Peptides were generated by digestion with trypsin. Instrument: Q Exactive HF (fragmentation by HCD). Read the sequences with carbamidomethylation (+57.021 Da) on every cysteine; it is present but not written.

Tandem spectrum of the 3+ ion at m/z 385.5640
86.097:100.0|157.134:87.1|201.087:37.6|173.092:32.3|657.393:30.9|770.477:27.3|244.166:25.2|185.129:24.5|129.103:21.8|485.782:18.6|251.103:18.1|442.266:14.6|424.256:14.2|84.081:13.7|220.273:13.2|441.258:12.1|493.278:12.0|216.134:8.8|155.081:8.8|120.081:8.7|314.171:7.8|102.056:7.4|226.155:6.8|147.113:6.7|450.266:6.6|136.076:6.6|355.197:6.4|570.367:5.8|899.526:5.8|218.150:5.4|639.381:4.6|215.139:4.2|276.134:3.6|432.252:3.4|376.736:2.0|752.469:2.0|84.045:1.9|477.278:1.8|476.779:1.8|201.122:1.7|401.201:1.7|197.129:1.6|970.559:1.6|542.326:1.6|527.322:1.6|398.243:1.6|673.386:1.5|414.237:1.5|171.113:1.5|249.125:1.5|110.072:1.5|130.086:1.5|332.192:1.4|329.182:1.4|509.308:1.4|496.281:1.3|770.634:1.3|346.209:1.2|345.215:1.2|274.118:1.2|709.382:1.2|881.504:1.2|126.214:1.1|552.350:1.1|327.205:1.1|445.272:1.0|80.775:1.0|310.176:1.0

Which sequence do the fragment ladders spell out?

The precursor is at m/z 385.5640, its charge is 3+, and its neutral mass is 1153.670 Da.

The y series is read from the C-terminus and starts from water plus a proton (19.018):
y1 147.113: +128.095 = K
y2 244.166: +97.053 = P
y3 345.215: +101.049 = T
y4 442.266: +97.051 = P
y5 570.367: +128.101 = K
y6 657.393: +87.026 = S
y7 770.477: +113.084 = L/I
y8 899.526: +129.049 = E
y9 970.559: +71.033 = A
Subtracting the last y ion from MH+: 184.12 = perhaps A + L/I (order unknown)

Combined: {184.12}AELSKPTPK. These steps give only the mass of each gap. L stands for leucine or isoleucine, which have the same mass.

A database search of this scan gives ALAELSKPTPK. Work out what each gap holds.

AL accounts for the 184.12 gap (calc. 184.121).
The peptide's calculated mass is 1153.671 Da.

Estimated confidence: almost certain, 99%
Fragment ions:
| m/z | ion |
|---|---|
| 84.045 | imm(E-H2O) |
| 84.081 | imm(K-NH3) |
| 86.097 | imm(L/I) |
| 102.056 | imm(E) |
| 129.103 | y1-H2O |
| 130.086 | y1-NH3 |
| 147.113 | y1 |
| 157.134 | a2 |
| 173.092 | internal AE-CO |
| 185.129 | b2 |
| 201.087 | internal AE |
| 201.122 | internal LS |
| 216.134 | internal SK |
| 226.155 | y2-H2O |
| 244.166 | y2 |
| 314.171 | internal LAE |
| 327.205 | y3-H2O |
| 345.215 | y3 |
| 376.736 | y7-H2O++ |
| 401.201 | internal AELS |
| 414.237 | internal SKPT |
| 424.256 | y4-H2O |
| 441.258 | y8-H2O++ |
| 442.266 | y4 |
| 450.266 | y8++ |
| 476.779 | y9-H2O++ |
| 477.278 | y9-H2O++ 13C |
| 485.782 | y9++ |
| 496.281 | b10-NH3++ |
| 542.326 | y10++ |
| 552.350 | y5-H2O |
| 570.367 | y5 |
| 639.381 | y6-H2O |
| 657.393 | y6 |
| 752.469 | y7-H2O |
| 770.477 | y7 |
| 881.504 | y8-H2O |
| 899.526 | y8 |
| 970.559 | y9 |